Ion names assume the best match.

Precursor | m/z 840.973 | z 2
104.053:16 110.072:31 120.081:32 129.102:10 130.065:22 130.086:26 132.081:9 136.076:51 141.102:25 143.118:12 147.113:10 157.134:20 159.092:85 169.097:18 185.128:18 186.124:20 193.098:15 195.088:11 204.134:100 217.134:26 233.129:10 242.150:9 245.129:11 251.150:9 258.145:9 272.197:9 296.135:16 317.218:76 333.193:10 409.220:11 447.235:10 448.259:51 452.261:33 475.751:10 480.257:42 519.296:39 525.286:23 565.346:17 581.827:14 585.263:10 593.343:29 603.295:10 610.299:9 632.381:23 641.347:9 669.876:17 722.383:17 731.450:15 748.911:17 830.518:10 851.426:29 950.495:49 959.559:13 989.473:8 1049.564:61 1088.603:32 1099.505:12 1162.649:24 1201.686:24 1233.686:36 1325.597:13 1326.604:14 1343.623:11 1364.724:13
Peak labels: none made
Shortlist: unknown

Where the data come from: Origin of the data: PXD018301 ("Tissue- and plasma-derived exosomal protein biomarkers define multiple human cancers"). Species in the dataset: Homo sapiens and Mus musculus. Sample details: strain: 4T1 (breast cancer cell line); material: exosomes from cell culture supernatant; extract: sequential ultracentrifugation, tryptic digest. The proteins had been digested by trypsin. Peptides were fragmented with HCD.